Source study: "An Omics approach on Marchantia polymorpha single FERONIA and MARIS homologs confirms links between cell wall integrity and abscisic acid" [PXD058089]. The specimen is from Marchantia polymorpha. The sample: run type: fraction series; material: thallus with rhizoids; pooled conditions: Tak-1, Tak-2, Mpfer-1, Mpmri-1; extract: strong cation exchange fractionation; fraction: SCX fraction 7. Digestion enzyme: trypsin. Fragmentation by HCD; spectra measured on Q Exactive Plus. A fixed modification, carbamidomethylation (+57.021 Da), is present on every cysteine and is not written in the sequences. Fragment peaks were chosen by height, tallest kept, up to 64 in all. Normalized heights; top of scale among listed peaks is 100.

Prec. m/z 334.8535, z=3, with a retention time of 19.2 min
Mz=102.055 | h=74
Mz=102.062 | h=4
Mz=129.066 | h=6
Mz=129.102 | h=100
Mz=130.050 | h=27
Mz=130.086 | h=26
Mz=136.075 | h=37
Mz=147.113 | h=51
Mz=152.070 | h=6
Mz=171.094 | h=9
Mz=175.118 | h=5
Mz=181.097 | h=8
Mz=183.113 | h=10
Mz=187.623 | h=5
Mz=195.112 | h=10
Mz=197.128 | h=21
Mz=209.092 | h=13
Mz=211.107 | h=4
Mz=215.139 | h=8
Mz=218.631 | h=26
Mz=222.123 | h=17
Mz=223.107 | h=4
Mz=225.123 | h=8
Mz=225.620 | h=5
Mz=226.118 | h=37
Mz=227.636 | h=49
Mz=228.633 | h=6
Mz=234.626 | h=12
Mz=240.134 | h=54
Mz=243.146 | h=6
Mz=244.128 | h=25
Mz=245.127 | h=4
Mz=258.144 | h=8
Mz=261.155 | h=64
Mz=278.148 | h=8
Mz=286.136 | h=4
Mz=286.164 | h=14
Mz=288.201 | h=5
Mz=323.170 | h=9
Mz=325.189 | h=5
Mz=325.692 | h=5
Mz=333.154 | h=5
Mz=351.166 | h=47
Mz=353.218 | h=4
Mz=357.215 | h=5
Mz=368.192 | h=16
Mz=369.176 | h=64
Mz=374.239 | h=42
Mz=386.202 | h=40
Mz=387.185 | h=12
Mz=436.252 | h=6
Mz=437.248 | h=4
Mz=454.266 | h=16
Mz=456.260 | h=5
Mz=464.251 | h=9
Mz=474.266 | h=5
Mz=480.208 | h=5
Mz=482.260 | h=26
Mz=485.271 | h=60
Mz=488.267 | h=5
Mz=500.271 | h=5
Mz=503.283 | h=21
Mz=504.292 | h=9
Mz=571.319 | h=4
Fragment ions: 147.113 = y1 | 261.155 = y2 | 374.239 = y3 | 187.623 = y3++ | 503.283 = y4 | 258.144 = b2 | 387.185 = b3 | 500.271 = b4 | 129.102 = y1-H2O | 130.086 = y1-NH3 | 243.146 = y2-H2O | 244.128 = y2-NH3 | 357.215 = y3-NH3 | 485.271 = y4-H2O | 240.134 = b2-H2O | 369.176 = b3-H2O | 482.260 = b4-H2O | 102.055 = a1
Proposed sequence: EKEIELNK
Match confidence: near certain, 99%
Calculated monoisotopic mass: 1001.5393 Da; Matched intensity: 53%; Backbone bonds with an ion: 6 of 7; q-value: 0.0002; Order taken from the database: E1-K2